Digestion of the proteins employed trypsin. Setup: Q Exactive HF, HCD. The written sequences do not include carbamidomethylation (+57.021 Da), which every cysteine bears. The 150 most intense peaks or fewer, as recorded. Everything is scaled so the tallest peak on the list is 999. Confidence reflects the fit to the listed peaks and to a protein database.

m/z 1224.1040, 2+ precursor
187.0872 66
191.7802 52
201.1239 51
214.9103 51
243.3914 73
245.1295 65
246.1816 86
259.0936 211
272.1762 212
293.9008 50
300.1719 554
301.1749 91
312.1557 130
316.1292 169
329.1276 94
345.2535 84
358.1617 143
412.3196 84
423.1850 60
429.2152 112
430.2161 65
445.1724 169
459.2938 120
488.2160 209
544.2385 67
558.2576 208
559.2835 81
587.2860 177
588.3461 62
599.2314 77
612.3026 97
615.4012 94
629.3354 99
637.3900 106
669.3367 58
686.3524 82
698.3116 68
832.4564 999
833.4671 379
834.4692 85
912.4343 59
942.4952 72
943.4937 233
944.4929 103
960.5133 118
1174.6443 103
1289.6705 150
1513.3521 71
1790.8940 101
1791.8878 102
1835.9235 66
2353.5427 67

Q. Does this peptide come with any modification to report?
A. Nope.

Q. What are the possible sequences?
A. LWEEVTDGDLDTLQPFENVVK
Chance of being right: 99%

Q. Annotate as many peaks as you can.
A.
ion	m/z
y7	832.4564
b2	300.1719
y7 isotope	833.4671
y8-NH3	943.4937
a2	272.1762
internal EE	259.0936
internal PFEN	488.2160
b4	558.2576
internal PFENV	587.2860
internal WEE	445.1724
internal WE	316.1292
y11	1289.6705
internal EEV	358.1617
y4	459.2938
y8	960.5133
b3	429.2152
y8-NH3 isotope	944.4929
y10	1174.6443
y16 isotope	1791.8878
y16	1790.8940
b2 isotope	301.1749
y2	246.1816
y7 2nd isotope	834.4692
y3	345.2535
internal PFENVV	686.3524
y8-H2O	942.4952
internal WEEV	544.2385
internal PF	245.1295
b3 isotope	430.2161
y5	588.3461
internal VT	201.1239